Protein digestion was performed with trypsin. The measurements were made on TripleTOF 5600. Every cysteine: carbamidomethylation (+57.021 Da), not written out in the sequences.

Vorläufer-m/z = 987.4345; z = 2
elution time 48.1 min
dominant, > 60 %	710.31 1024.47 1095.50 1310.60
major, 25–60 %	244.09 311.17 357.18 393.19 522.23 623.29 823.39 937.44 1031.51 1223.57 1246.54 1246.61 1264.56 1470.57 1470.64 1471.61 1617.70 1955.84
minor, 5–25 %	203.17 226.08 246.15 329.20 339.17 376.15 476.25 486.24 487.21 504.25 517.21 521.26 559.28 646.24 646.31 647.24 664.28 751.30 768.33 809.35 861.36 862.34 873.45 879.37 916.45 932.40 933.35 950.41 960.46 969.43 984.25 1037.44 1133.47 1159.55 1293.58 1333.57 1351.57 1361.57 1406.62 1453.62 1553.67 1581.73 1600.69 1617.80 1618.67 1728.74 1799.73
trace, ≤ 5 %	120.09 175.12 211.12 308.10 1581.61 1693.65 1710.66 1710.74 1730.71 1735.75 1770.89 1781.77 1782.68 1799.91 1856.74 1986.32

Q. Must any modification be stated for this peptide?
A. Yes. Reportable: oxidation on M15.

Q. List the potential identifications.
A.
1. ENIFCSQASNLSTEM(ox)AR | 99%

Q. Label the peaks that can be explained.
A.
1024.47	y9
1095.50	y10
1310.60	y12
710.31	y6
1470.64	y13
823.39	y7
937.44	y8
244.09	b2
1031.51	y10-CH4SO
1617.70	y14
623.29	y5
1223.57	y11
357.18	b3
522.23	y4
1264.56	b11
393.19	y3
1246.54	b11-H2O
1453.62	y13-NH3
879.37	b7
809.35	y14++
950.41	b8
664.28	b5
339.17	b3-H2O
646.31	y6-CH4SO
932.40	b8-H2O
504.25	b4
486.24	b4-H2O
862.34	b7-NH3
1799.73	b16
647.24	b5-NH3
1037.44	b9
873.45	y8-CH4SO
751.30	b6
487.21	b4-NH3
1293.58	y12-NH3
226.08	b2-H2O
1133.47	b10-H2O
861.36	b7-H2O
1351.57	b12
476.25	a4
246.15	y2
1333.57	b12-H2O
1600.69	y14-NH3
1728.74	b15
1710.74	b15-H2O
175.12	y1
1735.75	b16-CH4SO
1781.77	b16-H2O

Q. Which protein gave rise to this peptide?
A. Varicose-related protein (VCR, Q9LTT9), residues 807 to 823; it is shared, with other genes numbering 3.

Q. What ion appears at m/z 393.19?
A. For m/z 393.19, the assignment is y3: the last 3 residues (MAR), charge 1+.

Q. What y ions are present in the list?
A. y1, y2, y3, y4, y5, y6, y7, y8, y9, y10, y11, y12, y13 and y14.

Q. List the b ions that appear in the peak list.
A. b2, b3, b4, b5, b6, b7, b8, b9, b11, b12, b15 and b16.